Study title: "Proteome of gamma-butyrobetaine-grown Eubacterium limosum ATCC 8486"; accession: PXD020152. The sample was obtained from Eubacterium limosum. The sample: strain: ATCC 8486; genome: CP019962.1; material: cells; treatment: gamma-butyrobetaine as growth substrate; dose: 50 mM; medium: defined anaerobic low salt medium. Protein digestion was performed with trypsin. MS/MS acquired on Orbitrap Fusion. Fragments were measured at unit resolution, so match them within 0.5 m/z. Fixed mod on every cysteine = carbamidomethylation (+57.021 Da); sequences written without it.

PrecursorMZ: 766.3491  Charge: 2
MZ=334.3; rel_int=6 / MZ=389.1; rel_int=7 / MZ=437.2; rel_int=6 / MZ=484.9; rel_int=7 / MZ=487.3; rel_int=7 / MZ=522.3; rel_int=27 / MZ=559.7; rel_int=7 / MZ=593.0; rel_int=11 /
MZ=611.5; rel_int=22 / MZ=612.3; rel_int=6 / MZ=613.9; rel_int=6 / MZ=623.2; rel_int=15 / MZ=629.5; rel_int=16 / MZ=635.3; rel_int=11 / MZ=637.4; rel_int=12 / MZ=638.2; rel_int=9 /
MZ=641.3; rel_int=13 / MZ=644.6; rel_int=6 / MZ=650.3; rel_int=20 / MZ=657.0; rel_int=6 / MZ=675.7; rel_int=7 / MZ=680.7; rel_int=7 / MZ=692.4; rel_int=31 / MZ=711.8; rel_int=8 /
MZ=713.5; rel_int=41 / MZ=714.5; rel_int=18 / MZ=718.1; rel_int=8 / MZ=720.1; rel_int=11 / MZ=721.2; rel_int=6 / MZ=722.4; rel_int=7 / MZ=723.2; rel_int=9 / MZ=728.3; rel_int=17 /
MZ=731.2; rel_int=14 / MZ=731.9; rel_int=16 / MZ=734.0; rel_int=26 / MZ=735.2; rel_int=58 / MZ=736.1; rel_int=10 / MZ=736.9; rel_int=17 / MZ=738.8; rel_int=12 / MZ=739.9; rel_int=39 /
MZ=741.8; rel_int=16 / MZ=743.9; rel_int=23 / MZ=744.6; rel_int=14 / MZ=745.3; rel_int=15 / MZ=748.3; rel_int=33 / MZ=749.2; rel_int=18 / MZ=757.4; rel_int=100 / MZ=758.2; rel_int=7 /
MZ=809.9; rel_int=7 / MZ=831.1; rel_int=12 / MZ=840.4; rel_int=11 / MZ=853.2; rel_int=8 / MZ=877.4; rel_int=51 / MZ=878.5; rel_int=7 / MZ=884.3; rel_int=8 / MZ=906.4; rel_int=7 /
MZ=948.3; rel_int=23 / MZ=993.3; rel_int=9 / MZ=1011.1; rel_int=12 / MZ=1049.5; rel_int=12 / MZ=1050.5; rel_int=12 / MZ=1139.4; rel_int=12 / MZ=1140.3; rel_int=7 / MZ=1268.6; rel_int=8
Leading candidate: MTSYTAGQGIEM(ox)AR
P(correct): 99%
Molecular formula: C62H102N18O23S2
Theoretical neutral mass: 1530.6807 Da
Mass error: +1.9 ppm
Matched intensity: 33%
Bonds covered: 8 of 13
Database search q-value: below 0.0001
Neutral mass: 1530.684 Da
Stretches of unproven order: M1-T2, S3-Y4, G7-Q8, M12-R14
Explained peaks: 522.3 = y4 | 635.3 = y5 | 637.4 = b6-H2O | 650.3 = y12++ | 692.4 = y6 | 757.4 = precursor-H2O++ | 840.4 = b8 | 877.4 = y8 | 878.5 = y8 isotope | 948.3 = y9 | 1049.5 = y10 | 1139.4 = b11 | 1140.3 = b11 isotope | 1268.6 = b12-H2O